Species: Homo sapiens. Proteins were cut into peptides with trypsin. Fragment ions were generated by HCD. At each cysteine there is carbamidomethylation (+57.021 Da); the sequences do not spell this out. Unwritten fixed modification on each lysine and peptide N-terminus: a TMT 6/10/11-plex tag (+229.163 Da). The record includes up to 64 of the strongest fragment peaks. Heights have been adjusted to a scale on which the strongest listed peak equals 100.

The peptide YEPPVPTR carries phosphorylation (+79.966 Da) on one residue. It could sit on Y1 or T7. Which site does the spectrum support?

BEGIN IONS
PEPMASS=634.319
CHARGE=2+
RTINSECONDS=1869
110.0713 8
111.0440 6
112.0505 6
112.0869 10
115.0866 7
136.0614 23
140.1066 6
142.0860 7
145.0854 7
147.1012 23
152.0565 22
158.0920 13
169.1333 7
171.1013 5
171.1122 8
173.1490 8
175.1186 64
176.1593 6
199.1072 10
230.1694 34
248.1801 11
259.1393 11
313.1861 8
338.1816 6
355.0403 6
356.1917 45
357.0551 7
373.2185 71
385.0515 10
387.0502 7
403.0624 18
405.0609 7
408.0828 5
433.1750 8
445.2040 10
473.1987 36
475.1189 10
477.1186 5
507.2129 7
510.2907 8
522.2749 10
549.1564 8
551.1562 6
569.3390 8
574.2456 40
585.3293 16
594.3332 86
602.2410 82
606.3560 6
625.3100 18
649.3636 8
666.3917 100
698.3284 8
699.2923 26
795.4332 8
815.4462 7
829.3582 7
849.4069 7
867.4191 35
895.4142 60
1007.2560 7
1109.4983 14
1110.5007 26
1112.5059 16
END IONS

The signal assigned to y3 at 373.2185, b2 at 602.2410 and y6 at 666.3917 is compatible with Y1 and not with T7. Site: Y1. Peptide: Y[Phospho]EPPVPTR.

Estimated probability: 99%
Peak annotations: 666.3917 [y6] | 602.2410 [b2] | 373.2185 [y3] | 175.1186 [y1] | 895.4142 [b5] | 356.1917 [y3-NH3] | 574.2456 [a2] | 473.1987 [b1] | 867.4191 [a5] | 230.1694 [cleaved tag] | 699.2923 [b3] | 625.3100 [precursor-H2O^2+] | 585.3293 [precursor-H3PO4^2+] | 158.0920 [y1-NH3] | 259.1393 [y2-NH3] | 112.0869 [immonium R-NH3] | 199.1072 [int. PT] | 445.2040 [a1] | 795.4332 [y7] | 569.3390 [y5] | 649.3636 [y6-NH3] | 171.1122 [int. PT-CO]